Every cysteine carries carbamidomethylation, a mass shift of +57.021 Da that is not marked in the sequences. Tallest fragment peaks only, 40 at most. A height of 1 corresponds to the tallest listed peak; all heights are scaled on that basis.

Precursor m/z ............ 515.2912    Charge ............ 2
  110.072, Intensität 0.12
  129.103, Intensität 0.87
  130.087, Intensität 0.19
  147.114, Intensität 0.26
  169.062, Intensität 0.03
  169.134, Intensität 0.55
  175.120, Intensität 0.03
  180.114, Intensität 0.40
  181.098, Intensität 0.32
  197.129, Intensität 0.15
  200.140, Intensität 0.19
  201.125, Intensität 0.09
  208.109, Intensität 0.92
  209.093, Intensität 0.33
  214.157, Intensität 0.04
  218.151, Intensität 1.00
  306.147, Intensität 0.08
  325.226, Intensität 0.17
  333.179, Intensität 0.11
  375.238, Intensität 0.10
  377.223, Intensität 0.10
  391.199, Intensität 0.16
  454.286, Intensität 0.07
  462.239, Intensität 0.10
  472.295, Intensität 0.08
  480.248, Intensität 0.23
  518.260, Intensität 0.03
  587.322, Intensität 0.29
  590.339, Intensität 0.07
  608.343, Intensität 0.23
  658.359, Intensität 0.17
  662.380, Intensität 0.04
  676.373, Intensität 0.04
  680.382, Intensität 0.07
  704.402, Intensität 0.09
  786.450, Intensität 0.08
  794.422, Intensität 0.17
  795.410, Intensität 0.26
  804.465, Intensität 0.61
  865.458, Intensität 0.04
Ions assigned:
y1 +K: 147.114
y2 +A: 218.151
y3 +D: 333.179
y4 +F: 480.248
y5 +K: 608.343
y7 +PV: 804.465
y1-H2O: 129.103
y1-NH3: 130.087
y2-H2O: 200.140
y2-NH3: 201.125
y4-H2O: 462.239
y5-H2O: 590.339
y7-H2O: 786.450
b2-H2O: 208.109
b2-NH3: 209.093
b3-NH3: 306.147
b6-NH3: 680.382
b7-H2O: 794.422
b7-NH3: 795.410
b8-H2O: 865.458
int PV-CO: 169.134
int PV: 197.129
int PVK: 325.226
int VKF: 375.238
int KFD: 391.199
int PVKF: 472.295
int PVKFD: 587.322
int PVKFDA: 658.359
What it could be:
- QPPVKFDAK - confident
Modified residues: none
Theoretical neutral mass: 1028.5655 Da
Error: +2.3 ppm
Share of listed intensity explained: 85%
Backbone bonds with an ion: 6 of 8
Protein: Serine/threonine-protein kinase ULK4 (ULK4, Q96C45)
Residues: 433-441
Residues whose order the peaks leave open: Q1-P2, P3-V4

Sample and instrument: In terms of species, the sample is from Homo sapiens. Enzyme: trypsin. Spectra were acquired by HCD fragmentation.